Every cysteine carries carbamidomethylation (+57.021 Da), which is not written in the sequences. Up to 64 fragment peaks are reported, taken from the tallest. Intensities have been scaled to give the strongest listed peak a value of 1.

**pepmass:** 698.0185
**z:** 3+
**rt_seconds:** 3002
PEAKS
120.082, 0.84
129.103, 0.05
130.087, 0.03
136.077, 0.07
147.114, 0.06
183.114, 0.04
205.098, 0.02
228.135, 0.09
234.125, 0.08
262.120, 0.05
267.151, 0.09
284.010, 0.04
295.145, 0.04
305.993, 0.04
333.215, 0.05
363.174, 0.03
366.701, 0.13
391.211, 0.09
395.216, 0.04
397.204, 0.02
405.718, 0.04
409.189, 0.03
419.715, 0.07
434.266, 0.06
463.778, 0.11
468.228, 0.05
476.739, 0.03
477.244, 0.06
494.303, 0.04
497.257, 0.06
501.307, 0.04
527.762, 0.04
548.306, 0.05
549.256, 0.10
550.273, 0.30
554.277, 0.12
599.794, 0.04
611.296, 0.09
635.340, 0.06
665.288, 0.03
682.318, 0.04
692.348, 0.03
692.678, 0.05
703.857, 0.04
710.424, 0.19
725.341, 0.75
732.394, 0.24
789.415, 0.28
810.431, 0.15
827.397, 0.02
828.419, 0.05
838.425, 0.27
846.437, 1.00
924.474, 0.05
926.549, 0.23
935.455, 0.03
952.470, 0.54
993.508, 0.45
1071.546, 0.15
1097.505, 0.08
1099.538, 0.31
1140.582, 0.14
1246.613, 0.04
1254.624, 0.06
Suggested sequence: RAYYGNINFFGGPSNTSVK
Assignment confidence: high
Modified residues: none | Cleavages seen: 15 of 18 | Protein match: DNA polymerase epsilon subunit 2 (POLE2, P56282) | Protein positions: 252-270 | Taxon: Homo sapiens | Order taken from the database: R1-Y3, S17-V18
Identified fragments: 120.082 [immonium F], 129.103 [y1-H2O], 130.087 [y1-NH3], 136.077 [immonium Y], 147.114 [y1], 205.098 [int(FG)], 228.135 [int(NI)], 234.125 [int(NF-CO)], 262.120 [int(NF)], 267.151 [int(FF-CO)], 295.145 [int(FF)], 333.215 [y3], 363.174 [b6^2], 366.701 [y7^2], 391.211 [b3], 409.189 [int(NFF)], 419.715 [b7^2], 434.266 [y4], 468.228 [b8-NH3^2], 476.739 [b8^2], 497.257 [y10^2], 548.306 [y5], 550.273 [b9^2], 554.277 [b4], 611.296 [b5], 635.340 [y6], 692.348 [precursor-NH3^3], 692.678 [precursor-NH3^3 isotope], 725.341 [b6], 732.394 [y7], 789.415 [y8], 810.431 [a7], 828.419 [y9-H2O], 838.425 [b7], 846.437 [y9], 924.474 [a8], 952.470 [b8], 993.508 [y10], 1071.546 [a9], 1099.538 [b9], 1140.582 [y11], 1246.613 [b10], 1254.624 [y12]

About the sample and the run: Sample from Homo sapiens. Note that fragmentation was by HCD.